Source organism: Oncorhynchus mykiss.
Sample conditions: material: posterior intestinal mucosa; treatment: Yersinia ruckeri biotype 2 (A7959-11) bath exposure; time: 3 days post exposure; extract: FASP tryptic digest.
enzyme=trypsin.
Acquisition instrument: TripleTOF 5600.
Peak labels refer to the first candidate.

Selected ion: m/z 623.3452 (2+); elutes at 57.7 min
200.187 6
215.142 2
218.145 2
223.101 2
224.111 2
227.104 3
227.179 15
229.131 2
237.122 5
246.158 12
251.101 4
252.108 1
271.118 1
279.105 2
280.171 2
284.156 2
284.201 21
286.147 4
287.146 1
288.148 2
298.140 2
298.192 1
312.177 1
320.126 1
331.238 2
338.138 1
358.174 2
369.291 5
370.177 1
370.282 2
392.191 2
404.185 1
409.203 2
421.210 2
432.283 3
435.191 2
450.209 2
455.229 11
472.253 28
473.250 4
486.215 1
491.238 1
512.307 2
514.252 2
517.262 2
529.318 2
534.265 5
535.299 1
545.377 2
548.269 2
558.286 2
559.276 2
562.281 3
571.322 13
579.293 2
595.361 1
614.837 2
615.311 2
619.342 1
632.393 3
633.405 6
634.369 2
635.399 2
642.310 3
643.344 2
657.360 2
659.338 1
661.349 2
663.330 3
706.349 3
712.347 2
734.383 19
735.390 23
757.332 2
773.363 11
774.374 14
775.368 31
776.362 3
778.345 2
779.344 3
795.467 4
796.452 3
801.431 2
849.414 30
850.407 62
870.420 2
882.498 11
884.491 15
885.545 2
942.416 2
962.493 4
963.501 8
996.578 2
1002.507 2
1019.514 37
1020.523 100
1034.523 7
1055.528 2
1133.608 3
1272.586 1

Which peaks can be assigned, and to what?
y2 +AR at 246.158, y4 +PE at 472.253, y5 +V at 571.322, y6 +Y at 734.383, y7 +D at 849.414, y8 +I at 962.493, y9 +G at 1019.514, b2 +LI at 227.179, b3 +G at 284.201, b5 +ID at 512.307, y2-NH3 at 229.131, y3-NH3 at 358.174, y4-NH3 at 455.229, y9-NH3 at 1002.507, y10-NH3^2 at 558.286, b6-H2O at 657.360, precursor-NH3^2 at 614.837, int. PEA at 298.140

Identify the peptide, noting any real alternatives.
LIGIDYVPEAR
Confidence: 99%

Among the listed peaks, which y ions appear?
y2, y4, y5, y6, y7, y8 and y9.